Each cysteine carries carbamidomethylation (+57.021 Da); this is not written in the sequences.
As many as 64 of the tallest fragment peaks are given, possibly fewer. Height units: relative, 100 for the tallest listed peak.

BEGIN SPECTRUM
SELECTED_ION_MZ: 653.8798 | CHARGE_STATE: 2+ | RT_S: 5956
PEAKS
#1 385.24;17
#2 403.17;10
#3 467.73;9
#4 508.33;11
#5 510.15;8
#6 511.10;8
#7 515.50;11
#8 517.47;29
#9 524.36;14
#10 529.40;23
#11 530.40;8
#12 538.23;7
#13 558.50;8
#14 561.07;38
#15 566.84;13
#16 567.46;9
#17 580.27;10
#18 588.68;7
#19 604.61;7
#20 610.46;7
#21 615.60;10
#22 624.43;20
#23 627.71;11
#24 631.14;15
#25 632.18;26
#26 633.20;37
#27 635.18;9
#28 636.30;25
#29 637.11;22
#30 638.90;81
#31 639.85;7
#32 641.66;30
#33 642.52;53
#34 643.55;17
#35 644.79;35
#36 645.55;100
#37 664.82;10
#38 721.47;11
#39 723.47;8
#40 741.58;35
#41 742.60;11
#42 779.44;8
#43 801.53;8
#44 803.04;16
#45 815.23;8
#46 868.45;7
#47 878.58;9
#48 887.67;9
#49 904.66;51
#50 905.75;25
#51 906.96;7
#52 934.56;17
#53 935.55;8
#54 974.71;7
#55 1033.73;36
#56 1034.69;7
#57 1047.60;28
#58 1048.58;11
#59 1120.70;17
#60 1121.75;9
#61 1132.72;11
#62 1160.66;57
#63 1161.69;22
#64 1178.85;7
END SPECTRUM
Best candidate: WSEYVLRLLK (99%)
Modified residues: none
Molecular formula: C63H99N15O15
Monoisotopic mass: 1305.7445 Da
Precursor mass error: +0.4 ppm
Matched intensity: 49%
Cleavages seen: 9 of 9
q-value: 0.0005
Observed mass: 1305.745 Da
Stretches of unproven order: none
Peaks accounted for: 1160.66 b9+, 642.52 y5+, 904.66 y7+, 561.07 y9++, 1033.73 y8+, 644.79 parent-H2O++, 741.58 y6+, 517.47 y8++, 1047.60 b8+, 905.75 y7+ isotope, 529.40 y4+, 1161.69 b9+ isotope, 643.55 y5+ isotope, 1120.70 y9+, 934.56 b7+, 385.24 b3-H2O+, 524.36 b8++, 1132.72 a9+, 742.60 y6+ isotope, 1048.58 b8+ isotope, 403.17 b3+, 1121.75 y9+ isotope, 530.40 y4+ isotope, 935.55 b7+ isotope, 538.23 a4+, 1034.69 y8+ isotope

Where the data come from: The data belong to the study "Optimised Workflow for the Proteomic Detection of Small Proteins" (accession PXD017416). The biological source of the sample is Bacillus subtilis subsp. subtilis str. 168. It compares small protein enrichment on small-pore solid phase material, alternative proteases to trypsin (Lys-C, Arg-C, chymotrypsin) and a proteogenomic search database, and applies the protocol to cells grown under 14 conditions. Sample conditions: strain: 168 trp+; material: cells; extract: Lys-C digest; method: LTQ Orbitrap Elite, CID. Digestion of the proteins employed trypsin. Fragmented using CID. Fragments were measured at unit resolution, so match them within 0.5 m/z.